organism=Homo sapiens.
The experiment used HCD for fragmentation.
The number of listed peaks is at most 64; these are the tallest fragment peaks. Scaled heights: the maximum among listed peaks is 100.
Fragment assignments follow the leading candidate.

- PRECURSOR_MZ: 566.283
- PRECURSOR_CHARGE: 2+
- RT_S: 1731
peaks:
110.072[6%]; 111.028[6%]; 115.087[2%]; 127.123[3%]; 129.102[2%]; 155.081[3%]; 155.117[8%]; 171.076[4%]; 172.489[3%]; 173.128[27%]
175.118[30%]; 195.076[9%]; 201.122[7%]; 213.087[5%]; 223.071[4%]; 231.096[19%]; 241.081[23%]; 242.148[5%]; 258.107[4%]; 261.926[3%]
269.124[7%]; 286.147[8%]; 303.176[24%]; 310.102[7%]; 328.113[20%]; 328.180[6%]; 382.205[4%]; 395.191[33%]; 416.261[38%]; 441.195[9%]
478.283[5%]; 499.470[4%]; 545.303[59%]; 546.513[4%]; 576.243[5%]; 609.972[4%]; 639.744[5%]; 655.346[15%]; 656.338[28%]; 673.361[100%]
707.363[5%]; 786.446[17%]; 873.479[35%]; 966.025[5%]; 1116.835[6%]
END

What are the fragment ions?
175.118 = y1, 303.176 = y2, 416.261 = y3, 545.303 = y4, 673.361 = y5, 786.446 = y6, 873.479 = y7, 286.147 = y2-NH3, 655.346 = y5-H2O, 656.338 = y5-NH3, 328.180 = y5-H2O++, 241.081 = b2-H2O, 328.113 = b3-H2O, 441.195 = b4-H2O, 231.096 = a2, 173.128 = internal-SI-CO, 201.122 = internal-SI, 242.148 = internal-IQ, 258.107 = internal-QE

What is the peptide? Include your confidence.
EESIQEIQR
Estimated probability: 99%
Lower-ranked matches: -

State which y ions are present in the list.
y1, y2, y3, y4, y5, y6 and y7.